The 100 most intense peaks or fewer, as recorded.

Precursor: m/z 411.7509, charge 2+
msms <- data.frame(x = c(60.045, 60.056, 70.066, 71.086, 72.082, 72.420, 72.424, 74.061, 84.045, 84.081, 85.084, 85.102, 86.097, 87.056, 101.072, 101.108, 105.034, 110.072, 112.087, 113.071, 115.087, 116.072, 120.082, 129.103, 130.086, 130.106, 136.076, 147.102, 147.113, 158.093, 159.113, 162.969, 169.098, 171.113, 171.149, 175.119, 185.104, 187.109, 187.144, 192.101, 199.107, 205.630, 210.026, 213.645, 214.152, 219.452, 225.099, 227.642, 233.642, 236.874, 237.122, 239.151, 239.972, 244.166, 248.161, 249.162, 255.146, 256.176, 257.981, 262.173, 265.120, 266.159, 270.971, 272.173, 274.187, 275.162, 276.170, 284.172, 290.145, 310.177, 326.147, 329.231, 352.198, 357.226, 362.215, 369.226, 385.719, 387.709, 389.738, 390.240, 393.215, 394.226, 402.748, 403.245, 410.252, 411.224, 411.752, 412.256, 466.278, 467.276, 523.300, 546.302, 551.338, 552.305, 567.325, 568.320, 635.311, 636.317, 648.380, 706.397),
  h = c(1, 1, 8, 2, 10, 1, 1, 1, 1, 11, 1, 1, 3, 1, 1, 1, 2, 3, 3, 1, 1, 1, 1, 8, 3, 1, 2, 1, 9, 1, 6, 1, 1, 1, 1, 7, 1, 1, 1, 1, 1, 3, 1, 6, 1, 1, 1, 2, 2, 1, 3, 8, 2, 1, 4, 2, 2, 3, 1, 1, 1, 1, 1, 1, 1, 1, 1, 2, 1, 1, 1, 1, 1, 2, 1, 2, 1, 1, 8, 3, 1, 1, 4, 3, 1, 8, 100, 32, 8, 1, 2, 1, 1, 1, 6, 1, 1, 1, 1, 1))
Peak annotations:
| m/z | ion |
|---|---|
| 175.119 | y1 |
| 272.173 | y2 |
| 369.226 | y3 |
| 466.278 | y4 |
| 233.642 | y4++ |
| 567.325 | y5 |
| 284.172 | y5++ |
| 362.215 | y6++ |
| 256.176 | b2 |
| 357.226 | b3 |
| 227.642 | b4++ |
| 551.338 | b5 |
| 276.170 | b5++ |
| 648.380 | b6 |
| 158.093 | y1-NH3 |
| 255.146 | y2-NH3 |
| 352.198 | y3-NH3 |
| 275.162 | y5-H2O++ |
| 706.397 | y6-NH3 |
| 239.151 | b2-NH3 |
| 329.231 | a3 |
| 402.748 | p-H2O++ |
| 411.752 | p++ |
| 393.215 | int. TPPP |
| 70.066 | imm P |
| 72.082 | imm V |
| 74.061 | imm T |
| 112.087 | imm R-NH3 |
| 412.256 | p++ 13C |
Call: VRTPPPR
Reliability: 99%
Modifications: none
Formula: C36H63N13O9
Matched intensity: 61%
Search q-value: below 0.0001
Observed mass: 821.487 Da
Residues the ladder does not order: none

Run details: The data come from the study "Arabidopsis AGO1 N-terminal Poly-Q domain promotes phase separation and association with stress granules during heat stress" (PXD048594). The specimen is from Arabidopsis thaliana. Conditions of this sample: material: seedlings, GFP immunoprecipitate. enzyme=trypsin. Acquired on Q Exactive Plus.